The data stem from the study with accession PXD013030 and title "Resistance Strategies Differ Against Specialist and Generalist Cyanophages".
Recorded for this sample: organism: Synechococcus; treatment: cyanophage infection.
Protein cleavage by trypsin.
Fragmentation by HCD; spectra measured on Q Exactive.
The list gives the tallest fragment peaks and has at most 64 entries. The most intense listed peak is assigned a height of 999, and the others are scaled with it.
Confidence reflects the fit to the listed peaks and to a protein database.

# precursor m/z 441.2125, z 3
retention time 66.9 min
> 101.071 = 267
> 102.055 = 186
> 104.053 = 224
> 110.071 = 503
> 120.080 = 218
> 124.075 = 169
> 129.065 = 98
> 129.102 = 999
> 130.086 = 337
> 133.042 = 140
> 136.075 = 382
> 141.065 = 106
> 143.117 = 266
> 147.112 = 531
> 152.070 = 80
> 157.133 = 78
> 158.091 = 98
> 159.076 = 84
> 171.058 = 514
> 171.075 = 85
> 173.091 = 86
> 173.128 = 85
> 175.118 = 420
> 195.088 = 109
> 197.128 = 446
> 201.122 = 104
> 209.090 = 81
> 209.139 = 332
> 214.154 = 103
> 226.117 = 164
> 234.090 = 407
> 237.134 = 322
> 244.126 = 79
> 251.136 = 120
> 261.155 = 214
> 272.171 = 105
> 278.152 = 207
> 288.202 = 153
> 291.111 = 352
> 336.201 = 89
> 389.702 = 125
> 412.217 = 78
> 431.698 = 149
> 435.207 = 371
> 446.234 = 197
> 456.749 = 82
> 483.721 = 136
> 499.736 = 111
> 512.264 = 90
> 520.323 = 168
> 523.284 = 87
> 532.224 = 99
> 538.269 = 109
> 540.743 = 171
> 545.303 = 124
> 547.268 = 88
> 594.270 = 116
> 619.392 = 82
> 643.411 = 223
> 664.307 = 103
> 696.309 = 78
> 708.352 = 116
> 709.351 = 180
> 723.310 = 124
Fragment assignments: 101.071 [a1]; 102.055 [imm(E)]; 104.053 [imm(M)]; 129.102 [y1-H2O]; 130.086 [y1-NH3]; 133.042 [imm(C(cam))]; 147.112 [y1]; 214.154 [a2]; 278.152 [y2]; 435.207 [prec-H2O+++]; 483.721 [y8++]; 532.224 [y9-NH3++]; 540.743 [y9++]; 594.270 [y5]; 723.310 [y6]
Possible peptides:
#1 QLNDKEC[Carbamidomethyl]GVMK | 99%
PTMs: carbamidomethylation on C7
Chemical formula: C53H92N16O19S2
Calculated monoisotopic mass: 1320.6166 Da
Share of listed intensity explained: 32%
Cleavages seen: 6 of 10
Observed mass: 1320.616 Da
Residues whose order the peaks leave open: Q1-L2, D4-K5, C7-V9